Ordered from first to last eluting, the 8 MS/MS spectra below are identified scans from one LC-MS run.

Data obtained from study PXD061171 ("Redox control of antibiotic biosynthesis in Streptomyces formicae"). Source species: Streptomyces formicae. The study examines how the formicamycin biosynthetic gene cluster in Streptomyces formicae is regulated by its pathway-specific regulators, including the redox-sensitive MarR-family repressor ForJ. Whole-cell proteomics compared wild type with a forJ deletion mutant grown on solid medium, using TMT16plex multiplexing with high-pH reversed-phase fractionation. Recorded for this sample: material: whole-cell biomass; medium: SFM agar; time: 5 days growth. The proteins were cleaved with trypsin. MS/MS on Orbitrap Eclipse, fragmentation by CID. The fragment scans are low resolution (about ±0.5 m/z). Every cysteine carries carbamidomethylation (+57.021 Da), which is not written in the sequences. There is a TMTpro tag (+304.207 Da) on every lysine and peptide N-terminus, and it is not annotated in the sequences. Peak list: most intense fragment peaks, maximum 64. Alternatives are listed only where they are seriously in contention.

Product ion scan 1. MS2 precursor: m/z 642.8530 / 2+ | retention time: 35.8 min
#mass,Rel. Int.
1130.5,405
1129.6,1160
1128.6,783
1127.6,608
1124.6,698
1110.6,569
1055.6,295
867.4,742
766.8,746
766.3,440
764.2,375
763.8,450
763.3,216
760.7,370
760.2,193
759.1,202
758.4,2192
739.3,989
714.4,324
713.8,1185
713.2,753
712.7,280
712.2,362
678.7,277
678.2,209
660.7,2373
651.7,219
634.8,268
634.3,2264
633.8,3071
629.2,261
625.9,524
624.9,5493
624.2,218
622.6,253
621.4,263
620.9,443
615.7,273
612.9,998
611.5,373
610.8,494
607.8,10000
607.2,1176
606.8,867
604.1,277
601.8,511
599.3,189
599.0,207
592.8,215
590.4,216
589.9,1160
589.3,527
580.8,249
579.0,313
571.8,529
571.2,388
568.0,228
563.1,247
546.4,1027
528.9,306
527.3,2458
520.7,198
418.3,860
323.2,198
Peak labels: b1 at 418.3; y4 at 527.3; b2 at 546.4; prec-H2O²⁺ at 633.8; y6 at 739.3; b4 at 758.4; y7 at 867.4; b7 at 1110.6
Possible identities:
  LQPDTNHR | fairly high
Chemical formula: C48[13C]7H90N16[15N]2O17
Cleavages seen: 4 of 7

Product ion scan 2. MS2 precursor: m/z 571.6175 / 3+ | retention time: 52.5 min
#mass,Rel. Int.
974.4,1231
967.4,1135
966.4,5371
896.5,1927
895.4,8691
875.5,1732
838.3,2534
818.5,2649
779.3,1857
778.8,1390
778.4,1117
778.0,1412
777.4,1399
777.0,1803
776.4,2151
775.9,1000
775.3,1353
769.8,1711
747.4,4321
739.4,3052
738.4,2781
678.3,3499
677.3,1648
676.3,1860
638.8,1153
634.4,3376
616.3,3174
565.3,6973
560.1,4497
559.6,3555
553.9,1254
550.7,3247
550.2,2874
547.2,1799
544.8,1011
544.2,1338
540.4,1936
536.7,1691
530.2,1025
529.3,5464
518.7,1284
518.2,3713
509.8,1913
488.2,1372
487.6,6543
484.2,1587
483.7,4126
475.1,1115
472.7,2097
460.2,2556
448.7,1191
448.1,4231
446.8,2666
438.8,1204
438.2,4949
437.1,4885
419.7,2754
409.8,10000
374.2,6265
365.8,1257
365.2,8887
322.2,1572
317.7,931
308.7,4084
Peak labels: y2 at 322.2; y6²⁺ at 419.7; y3 at 437.1; b6²⁺ at 438.2; y7²⁺ at 448.1; y8²⁺ at 483.7; b7²⁺ at 518.2; b2-H2O at 529.3; b2-H2O M+1 at 530.2; y9²⁺ at 540.4; b2 or y4-H2O at 547.2; y4 at 565.3; b3-H2O at 616.3; b3 at 634.4; b9²⁺ or y11-H2O²⁺ at 638.8; y5 at 678.3; b4 at 747.4; b11²⁺ at 769.8; b5 at 818.5; y6 at 838.3; b6 at 875.5; y7 at 895.4; y7 M+1 at 896.5; y8 at 966.4; y8 M+1 at 967.4
Possible identities:
  NQSLAGCLQDM[Oxidation]R | high
Chemical formula: C62[13C]7H118N20[15N]2O24S2
Cleavages seen: 9 of 11

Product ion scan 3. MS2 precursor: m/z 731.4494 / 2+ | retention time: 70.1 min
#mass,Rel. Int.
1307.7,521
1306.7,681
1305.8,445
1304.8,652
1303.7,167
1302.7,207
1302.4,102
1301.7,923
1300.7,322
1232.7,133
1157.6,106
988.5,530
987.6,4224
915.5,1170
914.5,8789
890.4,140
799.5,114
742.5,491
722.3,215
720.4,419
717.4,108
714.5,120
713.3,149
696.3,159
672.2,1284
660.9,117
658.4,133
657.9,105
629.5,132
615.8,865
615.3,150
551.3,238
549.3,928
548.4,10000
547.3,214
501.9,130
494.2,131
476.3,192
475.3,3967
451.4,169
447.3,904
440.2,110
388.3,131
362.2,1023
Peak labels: b1 at 362.2; a2 at 447.3; b2 at 475.3; b2 M+1 at 476.3; y2 at 548.4; y2 M+1 at 549.3; y8²⁺ at 551.3; y4 at 720.4; b5 at 742.5; b6 at 799.5; b7 at 914.5; b7 M+1 at 915.5; y7 at 987.6; y7 M+1 at 988.5
Possible identities:
  GIPGLGDPK | high
Chemical formula: C54[13C]14H114N12[15N]4O18
Cleavages seen: 5 of 8

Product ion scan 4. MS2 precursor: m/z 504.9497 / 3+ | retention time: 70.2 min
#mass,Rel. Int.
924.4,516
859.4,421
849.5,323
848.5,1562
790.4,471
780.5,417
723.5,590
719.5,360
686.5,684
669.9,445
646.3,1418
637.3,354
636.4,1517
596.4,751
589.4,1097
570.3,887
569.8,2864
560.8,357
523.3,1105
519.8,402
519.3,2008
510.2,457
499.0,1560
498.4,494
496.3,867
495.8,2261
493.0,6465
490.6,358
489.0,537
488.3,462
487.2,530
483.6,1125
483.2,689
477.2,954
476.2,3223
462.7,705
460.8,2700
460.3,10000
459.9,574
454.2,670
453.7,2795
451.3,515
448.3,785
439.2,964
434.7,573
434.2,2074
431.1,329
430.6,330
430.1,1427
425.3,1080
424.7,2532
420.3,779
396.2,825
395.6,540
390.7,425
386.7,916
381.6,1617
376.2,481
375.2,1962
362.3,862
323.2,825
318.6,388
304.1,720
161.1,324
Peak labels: y2 at 304.1; b4²⁺ at 362.3; y3 at 375.2; y8-H2O²⁺ at 386.7; y8²⁺ at 395.6; b6-H2O²⁺ at 425.3; b6²⁺ at 434.2; y9²⁺ at 439.2; b7-H2O²⁺ at 453.7; b7²⁺ at 462.7; y4 at 476.2; y4 M+1 at 477.2; y10²⁺ at 495.8; prec-H2O³⁺ at 499.0; b8-H2O²⁺ at 510.2; b8²⁺ at 519.3; b2 at 523.3; b9²⁺ at 570.3; y5 at 589.4; b3 at 636.4; b3 M+1 at 637.3; y6 at 646.3; b11²⁺ at 669.9; b4 at 723.5; b5 at 780.5; y8 at 790.4; y9-H2O at 859.4
Possible identities:
  AFLSGSGLTAER | high
Chemical formula: C60[13C]7H110N16[15N]2O21
Cleavages seen: 10 of 11

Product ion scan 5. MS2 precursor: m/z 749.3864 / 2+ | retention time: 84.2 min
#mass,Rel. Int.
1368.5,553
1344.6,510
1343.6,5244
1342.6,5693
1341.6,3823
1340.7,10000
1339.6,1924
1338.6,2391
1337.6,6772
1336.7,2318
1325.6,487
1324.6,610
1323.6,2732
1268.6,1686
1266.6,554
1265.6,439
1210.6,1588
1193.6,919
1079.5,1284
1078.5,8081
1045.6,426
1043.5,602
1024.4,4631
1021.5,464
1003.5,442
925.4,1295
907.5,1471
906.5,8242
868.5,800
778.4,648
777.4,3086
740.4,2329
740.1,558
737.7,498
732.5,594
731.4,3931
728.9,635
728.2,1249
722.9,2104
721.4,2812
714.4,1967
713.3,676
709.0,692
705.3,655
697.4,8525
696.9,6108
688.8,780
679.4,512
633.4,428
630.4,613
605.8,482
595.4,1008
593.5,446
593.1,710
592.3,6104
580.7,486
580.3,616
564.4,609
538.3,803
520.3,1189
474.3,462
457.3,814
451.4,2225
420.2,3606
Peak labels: b1 at 420.2; y3-NH3 at 457.3; y3 at 474.3; a3 at 564.4; b3 at 592.3; y5 at 630.4; b4 at 721.4; prec-H2O²⁺ at 740.4; y6 at 777.4; y6 M+1 at 778.4; b5 at 868.5; y7 at 906.5; y7 M+1 at 907.5; b6 at 925.4; y8-H2O at 1003.5; y8 at 1021.5; b7 at 1024.4; y9 at 1078.5; y9 M+1 at 1079.5; b8 at 1210.6; b9 at 1323.6; b9 M+1 at 1324.6
Possible identities:
  DGDEFGVWLR | high
Chemical formula: C62[13C]7H101N15[15N]2O20
Cleavages seen: 9 of 9

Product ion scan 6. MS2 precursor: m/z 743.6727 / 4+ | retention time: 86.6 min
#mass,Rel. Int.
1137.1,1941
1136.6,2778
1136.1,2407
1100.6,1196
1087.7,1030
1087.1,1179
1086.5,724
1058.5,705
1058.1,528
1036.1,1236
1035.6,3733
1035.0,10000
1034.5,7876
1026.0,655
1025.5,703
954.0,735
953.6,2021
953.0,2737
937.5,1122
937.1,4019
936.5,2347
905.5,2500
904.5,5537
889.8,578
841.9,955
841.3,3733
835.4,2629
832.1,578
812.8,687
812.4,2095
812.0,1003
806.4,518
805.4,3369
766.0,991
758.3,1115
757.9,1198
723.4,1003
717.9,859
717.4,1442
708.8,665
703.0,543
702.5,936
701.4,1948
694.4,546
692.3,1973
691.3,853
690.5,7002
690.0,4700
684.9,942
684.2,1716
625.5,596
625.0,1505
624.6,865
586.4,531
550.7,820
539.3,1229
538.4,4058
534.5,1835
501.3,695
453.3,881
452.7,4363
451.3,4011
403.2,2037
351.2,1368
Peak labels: y3²⁺ at 351.2; y1 at 451.3; b7²⁺ at 501.3; y7²⁺ at 534.5; y2 at 538.4; y2 M+1 at 539.3; y15³⁺ at 625.0; y17³⁺ at 690.0; b4 at 692.3; y3 at 701.4; y3 M+1 at 702.5; b5 at 805.4; b5 M+1 at 806.4; b14²⁺ at 832.1; b6 at 904.5; b6 M+1 at 905.5; y15²⁺ at 936.5; b16²⁺ at 953.0; y17-H2O²⁺ at 1025.5; y17²⁺ at 1035.0; b18²⁺ at 1058.1; b19²⁺ at 1087.1; b8 at 1100.6; b20²⁺ at 1136.6
Possible identities:
  NGTDIVPVPGATVHLEPLGVYSK | high
Chemical formula: C123[13C]14H221N29[15N]4O39
Cleavages seen: 12 of 22

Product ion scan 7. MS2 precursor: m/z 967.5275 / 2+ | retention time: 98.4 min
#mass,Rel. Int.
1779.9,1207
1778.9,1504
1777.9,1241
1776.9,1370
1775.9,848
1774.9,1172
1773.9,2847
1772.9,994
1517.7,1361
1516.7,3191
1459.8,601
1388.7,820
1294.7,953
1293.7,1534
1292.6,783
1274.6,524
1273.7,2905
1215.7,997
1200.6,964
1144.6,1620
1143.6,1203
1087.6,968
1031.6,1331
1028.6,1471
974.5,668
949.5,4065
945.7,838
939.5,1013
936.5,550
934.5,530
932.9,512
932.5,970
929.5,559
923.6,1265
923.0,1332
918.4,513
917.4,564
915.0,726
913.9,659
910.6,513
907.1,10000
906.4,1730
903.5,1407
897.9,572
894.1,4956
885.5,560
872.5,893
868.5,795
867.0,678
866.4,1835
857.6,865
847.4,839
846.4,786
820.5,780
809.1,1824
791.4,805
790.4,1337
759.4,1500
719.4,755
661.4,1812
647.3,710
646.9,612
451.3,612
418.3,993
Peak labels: b1 at 418.3; b4 at 661.4; y5 at 719.4; b5 at 790.4; b5 M+1 at 791.4; y6 at 847.4; b6-H2O at 885.5; b6 at 903.5; b7 at 974.5; y8 at 1031.6; b8 at 1087.6; y9 at 1144.6; b9 at 1215.7; y10 at 1273.7; y10 M+1 at 1274.6; y11 at 1388.7; y12 at 1459.8; y13 at 1516.7; y13 M+1 at 1517.7
Possible identities:
  LGADEIALQWATWR | high
Chemical formula: C83[13C]7H137N21[15N]2O24
Cleavages seen: 9 of 13

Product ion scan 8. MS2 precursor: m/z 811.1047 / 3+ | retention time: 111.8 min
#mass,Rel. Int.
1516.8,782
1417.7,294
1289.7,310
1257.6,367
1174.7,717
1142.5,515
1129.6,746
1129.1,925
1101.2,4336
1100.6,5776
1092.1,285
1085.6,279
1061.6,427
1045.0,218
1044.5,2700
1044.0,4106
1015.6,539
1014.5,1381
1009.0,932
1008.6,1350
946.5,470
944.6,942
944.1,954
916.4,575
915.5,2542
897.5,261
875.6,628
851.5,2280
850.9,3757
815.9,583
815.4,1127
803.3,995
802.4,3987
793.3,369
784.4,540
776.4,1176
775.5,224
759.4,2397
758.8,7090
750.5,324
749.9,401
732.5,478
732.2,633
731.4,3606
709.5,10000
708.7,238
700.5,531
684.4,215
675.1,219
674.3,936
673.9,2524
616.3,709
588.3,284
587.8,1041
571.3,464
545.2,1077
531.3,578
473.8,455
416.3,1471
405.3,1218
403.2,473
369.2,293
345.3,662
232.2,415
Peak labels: y2 at 232.2; y3 at 345.3; y4 at 416.3; y5 at 545.2; b9²⁺ at 587.8; y6 at 616.3; b11²⁺ at 673.9; b12-H2O²⁺ at 700.5; b12²⁺ at 709.5; y7 at 731.4; b13-H2O²⁺ at 749.9; b13²⁺ at 758.8; b5 at 776.4; y8-H2O at 784.4; y8 at 802.4; y8 M+1 at 803.3; b14²⁺ at 815.4; b15²⁺ at 850.9; b6 at 875.6; y9 at 915.5; y9 M+1 at 916.4; b17²⁺ at 944.1; b7 at 946.5; b18²⁺ at 1008.6; y10 at 1014.5; y10 M+1 at 1015.6; b19²⁺ at 1044.0; b8 at 1061.6; y11 at 1085.6; b20²⁺ at 1100.6; b21²⁺ at 1129.1; y12 at 1142.5; b9 at 1174.7; y13 at 1257.6; b10 at 1289.7; b12 at 1417.7; b13 at 1516.8
Possible identities:
  DLSGVVADIDGAVLADAEALGR | high
Chemical formula: C98[13C]7H176N26[15N]2O37
Cleavages seen: 17 of 21